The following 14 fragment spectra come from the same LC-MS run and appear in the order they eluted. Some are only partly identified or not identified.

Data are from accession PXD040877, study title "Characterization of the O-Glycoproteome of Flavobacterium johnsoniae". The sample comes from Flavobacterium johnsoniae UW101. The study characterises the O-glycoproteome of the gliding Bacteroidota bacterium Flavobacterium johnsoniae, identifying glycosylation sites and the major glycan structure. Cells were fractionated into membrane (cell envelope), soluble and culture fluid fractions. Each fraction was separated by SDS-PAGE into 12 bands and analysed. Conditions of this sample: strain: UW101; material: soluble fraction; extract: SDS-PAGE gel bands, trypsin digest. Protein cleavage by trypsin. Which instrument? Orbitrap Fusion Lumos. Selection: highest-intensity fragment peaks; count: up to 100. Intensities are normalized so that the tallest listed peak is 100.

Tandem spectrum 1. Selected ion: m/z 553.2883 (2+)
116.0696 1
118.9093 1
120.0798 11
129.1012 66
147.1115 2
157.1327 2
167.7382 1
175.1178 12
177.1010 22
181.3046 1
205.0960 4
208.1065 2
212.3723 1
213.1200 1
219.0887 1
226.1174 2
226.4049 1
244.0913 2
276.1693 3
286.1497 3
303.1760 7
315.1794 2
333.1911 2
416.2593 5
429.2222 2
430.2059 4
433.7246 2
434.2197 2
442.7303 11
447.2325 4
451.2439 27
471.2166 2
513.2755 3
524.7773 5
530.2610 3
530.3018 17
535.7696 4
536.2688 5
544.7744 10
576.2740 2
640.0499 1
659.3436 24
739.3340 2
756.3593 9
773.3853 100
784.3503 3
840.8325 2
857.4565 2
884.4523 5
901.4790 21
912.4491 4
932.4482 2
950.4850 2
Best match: GFKNENLQR
Match confidence: 0.99
Molecular formula: C47H76N16O15; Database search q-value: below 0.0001; Protein match: Glutamyl-tRNA synthetase (Fjoh_1005, A5FL88); Location: 1027-1035
Assignments: imm. F (120.0798); y1 (175.1178); a2 (177.1010); b2 (205.0960); int. NE (244.0913); int. FK (276.1693); y2-17 (286.1497); y2 (303.1760); b3-18 (315.1794); b3 (333.1911); y3 (416.2593); b4-18 (429.2222); b4-17 (430.2059); y7-17(2+) (442.7303); b4 (447.2325); y7(2+) (451.2439); int. NENL (471.2166); y4-17 (513.2755); y8(2+) (524.7773); y4 (530.3018); p-17(2+) (544.7744); b5 (576.2740); y5 (659.3436); y6-17 (756.3593); y6 (773.3853); y7-17 (884.4523); y7 (901.4790)

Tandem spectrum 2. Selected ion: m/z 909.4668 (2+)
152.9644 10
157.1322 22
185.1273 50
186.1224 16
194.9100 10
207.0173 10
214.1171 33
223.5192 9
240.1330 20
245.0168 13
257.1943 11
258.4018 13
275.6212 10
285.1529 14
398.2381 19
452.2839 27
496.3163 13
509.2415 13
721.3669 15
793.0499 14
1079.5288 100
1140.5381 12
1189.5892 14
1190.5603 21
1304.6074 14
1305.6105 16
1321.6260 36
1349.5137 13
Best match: LAVNVNQPNFSTEEKK
Match confidence: 0.90
Molecular formula: C79H128N22O27; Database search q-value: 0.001; Protein match: oxoglutarate dehydrogenase (succinyl-transferring) (kgd, A5FKI2); Location: 174-189
Assignments: a2 (157.1322); b2 (185.1273); int. VN-28 (186.1224); int. VN (214.1171); y2-18 (257.1943); int. AVN (285.1529); b4 (398.2381); y6 (721.3669); y9 (1079.5288); y10-17 (1190.5603); y11-17 (1304.6074); y11-17+i (1305.6105); y11 (1321.6260)

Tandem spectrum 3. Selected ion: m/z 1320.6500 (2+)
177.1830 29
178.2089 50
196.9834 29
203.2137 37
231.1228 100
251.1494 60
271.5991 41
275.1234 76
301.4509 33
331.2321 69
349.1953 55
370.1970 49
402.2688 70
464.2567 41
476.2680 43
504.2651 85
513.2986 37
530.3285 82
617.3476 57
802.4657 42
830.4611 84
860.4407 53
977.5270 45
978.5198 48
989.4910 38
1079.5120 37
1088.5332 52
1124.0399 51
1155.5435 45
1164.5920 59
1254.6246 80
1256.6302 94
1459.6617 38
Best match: TKHHINVFGEELM[Oxidation]VENTDQAIAK
Match confidence: 0.90
Molecular formula: C114H182N32O38S; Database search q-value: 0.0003; Protein match: GH3 auxin-responsive promoter (Fjoh_1713, A5FJ81); Location: 367-389
Assignments: y3 (331.2321); b3-18 (349.1953); y4 (402.2688); int. HINV (464.2567); a4 (476.2680); b4 (504.2651); y5-17 (513.2986); y5 (530.3285); b5 (617.3476); a7 (802.4657); b7 (830.4611); y8 (860.4407); b8 (977.5270); y9 (989.4910); b20(2+) (1155.5435)

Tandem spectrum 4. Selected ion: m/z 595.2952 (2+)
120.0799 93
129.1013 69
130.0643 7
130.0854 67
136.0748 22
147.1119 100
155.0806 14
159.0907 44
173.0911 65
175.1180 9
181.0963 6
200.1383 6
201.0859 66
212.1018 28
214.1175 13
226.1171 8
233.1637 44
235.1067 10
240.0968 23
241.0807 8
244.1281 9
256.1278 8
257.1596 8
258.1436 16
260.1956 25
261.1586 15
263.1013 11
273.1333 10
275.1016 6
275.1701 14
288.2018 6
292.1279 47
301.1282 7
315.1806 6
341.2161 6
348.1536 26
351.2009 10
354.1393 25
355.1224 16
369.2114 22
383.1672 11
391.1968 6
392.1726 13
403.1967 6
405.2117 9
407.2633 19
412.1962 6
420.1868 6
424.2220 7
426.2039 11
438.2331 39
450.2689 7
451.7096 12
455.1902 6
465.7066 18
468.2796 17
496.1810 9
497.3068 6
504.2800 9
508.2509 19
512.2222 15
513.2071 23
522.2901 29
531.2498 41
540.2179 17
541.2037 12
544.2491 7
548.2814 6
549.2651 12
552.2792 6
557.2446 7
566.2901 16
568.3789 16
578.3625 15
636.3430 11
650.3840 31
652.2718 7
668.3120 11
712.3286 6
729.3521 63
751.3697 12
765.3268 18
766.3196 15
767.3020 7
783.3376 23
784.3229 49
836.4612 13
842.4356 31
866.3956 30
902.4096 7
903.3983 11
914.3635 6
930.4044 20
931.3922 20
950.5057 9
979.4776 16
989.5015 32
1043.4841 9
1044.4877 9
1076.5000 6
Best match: AEFLYQYQK
Match confidence: 0.99
Molecular formula: C57H80N12O16; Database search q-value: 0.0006
Assignments: imm. F (120.0799); y1-18 (129.1013); y1-17 (130.0854); imm. Y (136.0748); y1 (147.1119); a2 (173.0911); b2 (201.0859); y2-18 (257.1596); y2-17 (258.1436); y2 (275.1701); b3 (348.1536); int. LYQ (405.2117); int. QYQ (420.1868); int. FLY (424.2220); y3 (438.2331); int. YQY (455.1902); y4-18 (548.2814); y4-17 (549.2651); int. FLYQ (552.2792); y4 (566.2901); y5-17 (712.3286); y5 (729.3521); y6 (842.4356); y7 (989.5015); b8 (1043.4841); b8+i (1044.4877)

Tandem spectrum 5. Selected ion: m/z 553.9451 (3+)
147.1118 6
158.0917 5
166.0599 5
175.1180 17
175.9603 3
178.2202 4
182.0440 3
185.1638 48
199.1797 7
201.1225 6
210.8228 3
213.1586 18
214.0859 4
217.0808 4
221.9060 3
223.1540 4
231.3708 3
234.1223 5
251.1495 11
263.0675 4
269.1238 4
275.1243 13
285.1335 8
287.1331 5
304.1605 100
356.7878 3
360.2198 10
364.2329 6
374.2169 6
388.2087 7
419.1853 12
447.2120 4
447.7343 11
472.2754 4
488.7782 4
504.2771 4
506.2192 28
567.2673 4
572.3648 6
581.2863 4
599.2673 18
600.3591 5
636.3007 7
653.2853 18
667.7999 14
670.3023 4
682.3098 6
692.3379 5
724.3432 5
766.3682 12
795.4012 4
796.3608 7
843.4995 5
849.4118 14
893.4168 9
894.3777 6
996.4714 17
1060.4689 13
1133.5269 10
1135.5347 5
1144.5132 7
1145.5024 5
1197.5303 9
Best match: VLIHHFM[Oxidation]LFSDER
Match confidence: 0.99
Molecular formula: C76H114N20O20S; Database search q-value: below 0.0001; Protein match: DNA-directed RNA polymerase subunit alpha (rpoA, A5FN15); Location: 220-232
Assignments: y1-17 (158.0917); y1 (175.1180); a2 (185.1638); b2 (213.1586); int. IH-28 (223.1540); int. IH (251.1495); int. HH (275.1243); int. HF (285.1335); y2-17 (287.1331); y2 (304.1605); int. LIH (364.2329); b6(2+) (374.2169); int. IHH (388.2087); y3 (419.1853); b7(2+) (447.7343); b8(2+) (504.2771); y4 (506.2192); y9-64(2+) (567.2673); a5 (572.3648); y9(2+) (599.2673); b5 (600.3591); y5 (653.2853); y10(2+) (667.7999); y11-64(2+) (692.3379); y11(2+) (724.3432); y6 (766.3682); y7-64 (849.4118); y8-64 (996.4714); y8 (1060.4689); y9-64 (1133.5269); y9 (1197.5303)

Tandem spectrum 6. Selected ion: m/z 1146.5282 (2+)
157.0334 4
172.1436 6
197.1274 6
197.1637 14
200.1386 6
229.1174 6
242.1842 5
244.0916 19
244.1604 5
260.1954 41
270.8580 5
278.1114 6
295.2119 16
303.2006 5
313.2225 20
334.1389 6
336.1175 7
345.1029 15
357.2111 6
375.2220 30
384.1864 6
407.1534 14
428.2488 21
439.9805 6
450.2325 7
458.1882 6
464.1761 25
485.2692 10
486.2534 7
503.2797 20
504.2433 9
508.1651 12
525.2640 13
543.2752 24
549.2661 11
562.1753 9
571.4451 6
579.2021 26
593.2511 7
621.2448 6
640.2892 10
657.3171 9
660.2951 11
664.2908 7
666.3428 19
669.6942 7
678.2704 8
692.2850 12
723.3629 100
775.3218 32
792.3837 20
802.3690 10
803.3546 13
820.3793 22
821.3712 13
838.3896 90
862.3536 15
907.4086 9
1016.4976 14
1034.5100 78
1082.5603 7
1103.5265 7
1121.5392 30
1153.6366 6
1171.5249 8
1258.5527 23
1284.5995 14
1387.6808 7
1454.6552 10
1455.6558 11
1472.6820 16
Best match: KAIDDNYSTYSPVDGYQDLK
Match confidence: 0.99
Molecular formula: C101H150N24O37; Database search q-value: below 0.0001; Protein match: Aminotransferase (Fjoh_1747, A5FJ40); Location: 56-75
Assignments: a2 (172.1436); int. PV (197.1274); b2 (200.1386); int. ID (229.1174); y2-18 (242.1842); int. QD (244.0916); y2 (260.1954); int. NY (278.1114); b3-18 (295.2119); b3 (313.2225); int. DGY (336.1175); int. DDN (345.1029); y3-18 (357.2111); y3 (375.2220); int. YQD (407.1534); b4 (428.2488); int. IDDN (458.1882); int. DGYQ (464.1761); y4-18 (485.2692); y4-17 (486.2534); y4 (503.2797); int. DDNY (508.1651); b5-18 (525.2640); b5 (543.2752); b6-17 (640.2892); b6 (657.3171); int. PVDGYQ (660.2951); y5 (666.3428); y6 (723.3629); a7 (792.3837); b7-18 (802.3690); b7-17 (803.3546); b7 (820.3793); y7-17 (821.3712); y7 (838.3896); b8 (907.4086); y9-18 (1016.4976); y9 (1034.5100); y10-18 (1103.5265); y10 (1121.5392); b10 (1171.5249); b11 (1258.5527); y11 (1284.5995); y13-17 (1455.6558); y13 (1472.6820)

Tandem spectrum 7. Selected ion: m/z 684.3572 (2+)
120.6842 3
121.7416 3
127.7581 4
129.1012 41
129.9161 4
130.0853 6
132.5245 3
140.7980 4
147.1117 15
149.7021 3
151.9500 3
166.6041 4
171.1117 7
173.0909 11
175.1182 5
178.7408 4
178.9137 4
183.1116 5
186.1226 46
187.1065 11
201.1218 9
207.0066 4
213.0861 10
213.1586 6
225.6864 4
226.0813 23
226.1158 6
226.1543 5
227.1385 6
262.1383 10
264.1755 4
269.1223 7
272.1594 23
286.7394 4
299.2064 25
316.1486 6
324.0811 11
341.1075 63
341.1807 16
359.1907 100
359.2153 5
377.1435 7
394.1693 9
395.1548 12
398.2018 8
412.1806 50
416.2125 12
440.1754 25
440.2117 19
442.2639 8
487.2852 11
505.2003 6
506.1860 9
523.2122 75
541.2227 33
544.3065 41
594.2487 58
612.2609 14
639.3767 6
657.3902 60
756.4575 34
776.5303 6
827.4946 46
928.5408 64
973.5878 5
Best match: [Gln->pyro-Glu]-QNDVTAVLGKPDK
Match confidence: 0.99
Molecular formula: C59H98N16O21; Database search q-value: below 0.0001; Protein match: Uncharacterized protein (Fjoh_2359, A5FHC6); Location: 18-30
Assignments: y1-18 (129.1012); y1-17 (130.0853); y1 (147.1117); int. AV (171.1117); int. TA (173.0909); int. VT-18 (183.1116); int. GK (186.1226); int. VT (201.1218); int. PD (213.0861); int. VL (213.1586); b2 (226.0813); int. KP (226.1543); y2 (262.1383); int. VTA (272.1594); int. LGK (299.2064); int. DVT (316.1486); b3-17 (324.0811); b3 (341.1075); y3-18 (341.1807); y3 (359.1907); int. GKPD (398.2018); a4 (412.1806); b4 (440.1754); y4 (487.2852); b5-18 (523.2122); b5 (541.2227); y5 (544.3065); b6-18 (594.2487); b6 (612.2609); y6-18 (639.3767); y6 (657.3902); y7 (756.4575); y8 (827.4946); y9 (928.5408)

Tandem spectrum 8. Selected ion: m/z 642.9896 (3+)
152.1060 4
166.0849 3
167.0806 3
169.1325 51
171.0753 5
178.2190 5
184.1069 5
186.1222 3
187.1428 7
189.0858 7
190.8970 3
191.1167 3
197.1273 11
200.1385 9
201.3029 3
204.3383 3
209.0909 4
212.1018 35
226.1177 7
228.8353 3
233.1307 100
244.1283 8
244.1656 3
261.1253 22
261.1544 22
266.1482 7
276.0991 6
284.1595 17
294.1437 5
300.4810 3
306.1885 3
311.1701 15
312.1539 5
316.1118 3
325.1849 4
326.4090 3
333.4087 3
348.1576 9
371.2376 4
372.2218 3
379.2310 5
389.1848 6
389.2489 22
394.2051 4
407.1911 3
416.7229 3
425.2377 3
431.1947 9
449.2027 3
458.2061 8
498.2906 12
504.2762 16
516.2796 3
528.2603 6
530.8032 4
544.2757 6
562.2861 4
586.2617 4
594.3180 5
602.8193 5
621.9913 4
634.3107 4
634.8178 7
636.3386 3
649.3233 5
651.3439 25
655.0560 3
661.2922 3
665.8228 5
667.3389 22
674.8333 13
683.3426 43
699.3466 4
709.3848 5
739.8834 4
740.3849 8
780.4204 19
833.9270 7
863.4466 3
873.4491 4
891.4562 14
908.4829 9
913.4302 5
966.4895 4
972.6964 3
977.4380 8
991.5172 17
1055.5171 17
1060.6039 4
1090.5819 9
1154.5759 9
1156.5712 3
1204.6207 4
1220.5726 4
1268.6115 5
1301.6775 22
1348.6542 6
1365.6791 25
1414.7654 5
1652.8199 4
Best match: M[Oxidation]ISTLPNVM[Oxidation]QLYDKNK
Match confidence: 0.99
Molecular formula: C83H139N21O27S2; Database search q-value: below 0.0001; Protein match: beta-N-acetylhexosaminidase (Fjoh_4819, A5FAE4); Location: 672-687
Assignments: int. ST-18 (171.0753); int. PN-28 (184.1069); int. ST (189.0858); b2-64 (197.1273); int. PN (212.1018); a2 (233.1307); y2-17 (244.1283); b2 (261.1253); y2 (261.1544); int. M[Oxidation]Q (276.0991); b3-64 (284.1595); int. PNV (311.1701); int. LPN (325.1849); b3 (348.1576); y3-18 (371.2376); y3-17 (372.2218); int. M[Oxidation]QL (389.1848); y3 (389.2489); int. YDK (407.1911); b4-18 (431.1947); b4 (449.2027); int. PNVM[Oxidation] (458.2061); b5-64 (498.2906); y4 (504.2762); y8(2+) (528.2603); b5-18 (544.2757); b5 (562.2861); int. PNVM[Oxidation]Q (586.2617); y10-64(2+) (602.8193); y10(2+) (634.8178); y5-18 (649.3233); y11-64(2+) (651.3439); y5 (667.3389); y11-17(2+) (674.8333); y11(2+) (683.3426); int. PNVM[Oxidation]QL (699.3466); b7-64 (709.3848); y12(2+) (739.8834); y6 (780.4204); y7-17 (891.4562); y7 (908.4829); y8-64 (991.5172); y8 (1055.5171); y9-64 (1090.5819); y9 (1154.5759); y10-64 (1204.6207); y10 (1268.6115); y11-64 (1301.6775); y11-17 (1348.6542); y11 (1365.6791); y12-64 (1414.7654)

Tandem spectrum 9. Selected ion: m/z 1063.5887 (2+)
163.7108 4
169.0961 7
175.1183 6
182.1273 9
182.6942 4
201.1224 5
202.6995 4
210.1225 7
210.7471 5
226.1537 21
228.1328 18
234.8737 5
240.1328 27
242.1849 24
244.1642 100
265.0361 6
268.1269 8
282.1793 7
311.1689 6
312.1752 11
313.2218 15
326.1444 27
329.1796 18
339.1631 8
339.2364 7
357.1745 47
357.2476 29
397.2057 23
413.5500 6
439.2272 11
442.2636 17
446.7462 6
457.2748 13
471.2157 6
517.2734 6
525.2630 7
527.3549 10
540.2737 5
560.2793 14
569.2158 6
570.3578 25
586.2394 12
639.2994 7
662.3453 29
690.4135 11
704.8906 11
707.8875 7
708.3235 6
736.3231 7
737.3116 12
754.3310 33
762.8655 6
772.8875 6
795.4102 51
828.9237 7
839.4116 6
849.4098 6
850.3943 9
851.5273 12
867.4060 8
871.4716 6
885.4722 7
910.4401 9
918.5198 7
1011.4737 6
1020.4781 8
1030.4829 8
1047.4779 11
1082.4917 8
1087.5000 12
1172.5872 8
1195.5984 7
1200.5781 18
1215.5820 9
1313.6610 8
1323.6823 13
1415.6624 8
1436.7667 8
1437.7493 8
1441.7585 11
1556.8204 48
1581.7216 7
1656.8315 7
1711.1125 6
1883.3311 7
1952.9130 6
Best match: IKAEKPALDQNDIYGILPK
Match confidence: 0.99
Molecular formula: C97H160N24O29; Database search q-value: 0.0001; Protein match: Propionyl-CoA carboxylase (Fjoh_2546, A5FGV0); Location: 269-287
Assignments: y2-18 (226.1537); b2 (242.1849); y2 (244.1642); int. PAL (282.1793); int. KAE-18 (311.1689); b3 (313.2218); int. KAE (329.1796); y3-18 (339.2364); int. LDQ (357.1745); y3 (357.2476); int. PALD (397.2057); b4 (442.2636); int. KAEK (457.2748); int. LDQN (471.2157); int. PALDQ (525.2630); y5 (527.3549); b5 (570.3578); b12(2+) (662.3453); y6 (690.4135); b15(2+) (828.9237); b8 (851.5273); b16(2+) (885.4722); y8 (918.5198); b12 (1323.6823); b13 (1436.7667); y13-18 (1441.7585); y14 (1556.8204)

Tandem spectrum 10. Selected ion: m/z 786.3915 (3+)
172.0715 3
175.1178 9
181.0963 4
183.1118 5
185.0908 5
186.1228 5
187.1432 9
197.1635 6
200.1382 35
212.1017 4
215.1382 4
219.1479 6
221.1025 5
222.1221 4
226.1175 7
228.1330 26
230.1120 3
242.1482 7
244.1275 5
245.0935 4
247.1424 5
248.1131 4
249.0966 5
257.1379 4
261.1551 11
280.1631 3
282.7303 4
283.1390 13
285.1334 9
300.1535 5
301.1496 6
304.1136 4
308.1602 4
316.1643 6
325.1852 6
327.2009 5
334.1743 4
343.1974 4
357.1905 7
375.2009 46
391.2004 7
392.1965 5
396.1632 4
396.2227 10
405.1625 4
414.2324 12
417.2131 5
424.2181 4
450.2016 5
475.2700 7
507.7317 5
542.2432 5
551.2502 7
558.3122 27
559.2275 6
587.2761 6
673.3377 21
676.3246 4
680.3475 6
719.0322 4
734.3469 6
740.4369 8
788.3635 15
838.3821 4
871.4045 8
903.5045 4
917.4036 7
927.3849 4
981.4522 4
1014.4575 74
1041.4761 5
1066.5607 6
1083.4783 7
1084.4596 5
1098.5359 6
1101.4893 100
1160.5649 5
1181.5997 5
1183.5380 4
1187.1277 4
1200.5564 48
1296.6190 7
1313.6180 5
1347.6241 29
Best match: DGKLQTITTSDVVQHFYYNK
Match confidence: 0.90
Molecular formula: C106H161N27O34; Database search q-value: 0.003; Protein match: YD repeat-containing protein (Fjoh_1170, A5FKR2); Location: 52-71
Assignments: y2-17 (244.1275); y2 (261.1551); b3-18 (283.1390); b3 (301.1496); b4-18 (396.2227); b4 (414.2324); y3 (424.2181); y4 (587.2761); y5 (734.3469); y6 (871.4045); y8 (1098.5359); b11 (1160.5649)

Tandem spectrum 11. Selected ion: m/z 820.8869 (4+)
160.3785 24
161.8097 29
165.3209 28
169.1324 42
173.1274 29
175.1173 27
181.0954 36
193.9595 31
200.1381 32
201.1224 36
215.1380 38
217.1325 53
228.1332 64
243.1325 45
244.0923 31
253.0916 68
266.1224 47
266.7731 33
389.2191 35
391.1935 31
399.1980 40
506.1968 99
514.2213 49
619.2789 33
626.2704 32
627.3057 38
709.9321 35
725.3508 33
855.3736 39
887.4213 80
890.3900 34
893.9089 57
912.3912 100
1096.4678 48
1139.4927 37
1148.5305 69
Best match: GAHMGGGTSVGLNIELPFEQHFNPYIDHDK
Match confidence: 0.90
Molecular formula: C146H214N40O45S; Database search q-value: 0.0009; Protein match: Cytokinin riboside 5'-monophosphate phosphoribohydrolase (Fjoh_4510, A5FBB5); Location: 102-131
Assignments: b3 (266.1224); y3 (399.1980); y4 (514.2213); y5 (627.3057); b10 (855.3736); y7 (887.4213); y14(2+) (893.9089); b11 (912.3912); y9 (1148.5305)

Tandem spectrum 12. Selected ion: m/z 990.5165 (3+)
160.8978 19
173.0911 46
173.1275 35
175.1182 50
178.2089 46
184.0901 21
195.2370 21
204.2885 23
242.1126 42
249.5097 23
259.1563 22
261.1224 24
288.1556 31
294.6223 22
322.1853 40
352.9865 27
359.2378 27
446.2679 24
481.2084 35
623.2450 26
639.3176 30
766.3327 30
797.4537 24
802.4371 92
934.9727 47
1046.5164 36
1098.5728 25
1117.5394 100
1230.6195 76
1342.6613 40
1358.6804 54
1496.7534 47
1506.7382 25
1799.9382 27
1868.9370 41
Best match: TASLSISNILTPYLHQIAEDGGIESAIR
Match confidence: 0.90
Molecular formula: C130H213N35O44; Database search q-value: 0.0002; Protein match: alanine dehydrogenase (Fjoh_2909, A5FFU7); Location: 335-362
Assignments: b2 (173.0911); y1 (175.1182); b3-18 (242.1126); int. PY (261.1224); y5(2+) (288.1556); y3 (359.2378); y4 (446.2679); int. PYLHQ (639.3176); y8 (802.4371); y17(2+) (934.9727); y20(2+) (1098.5728); y11 (1117.5394); y12 (1230.6195); y13 (1358.6804); y17 (1868.9370)

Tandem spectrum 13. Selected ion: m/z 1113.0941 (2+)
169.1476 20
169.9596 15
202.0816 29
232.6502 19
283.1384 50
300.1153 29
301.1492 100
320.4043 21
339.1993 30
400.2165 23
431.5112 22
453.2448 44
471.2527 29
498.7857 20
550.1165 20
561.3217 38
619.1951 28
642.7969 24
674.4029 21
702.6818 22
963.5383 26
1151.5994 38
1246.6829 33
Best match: NSVVAIETFISTTSTIAETLK
Match confidence: 0.90
Molecular formula: C98H165N23O35; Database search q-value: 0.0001; Protein match: Methionine aminopeptidase (map, A5FNM5); Location: 196-216
Assignments: b2 (202.0816); b3-18 (283.1384); b3 (301.1492); b4 (400.2165); b5-18 (453.2448); b5 (471.2527); y5 (561.3217); y6 (674.4029); y9 (963.5383); y11 (1151.5994); y12-18 (1246.6829)

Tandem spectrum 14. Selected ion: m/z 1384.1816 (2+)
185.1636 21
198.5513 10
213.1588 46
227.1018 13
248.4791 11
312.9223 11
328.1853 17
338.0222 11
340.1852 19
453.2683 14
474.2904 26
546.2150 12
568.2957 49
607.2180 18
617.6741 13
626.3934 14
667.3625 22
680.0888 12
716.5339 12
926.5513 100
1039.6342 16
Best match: LVVLDTM[Oxidation]NFWM[Oxidation]DC[Carbamidomethyl]ALPELLDVIK
Match confidence: 0.60
Assignments: a2 (185.1636); b2 (213.1588); int. PE (227.1018); int. VLD (328.1853); int. LPE (340.1852); int. LPEL (453.2683); y4 (474.2904); int. PELLD (568.2957); int. PELLDV (667.3625); y8 (926.5513); y9 (1039.6342)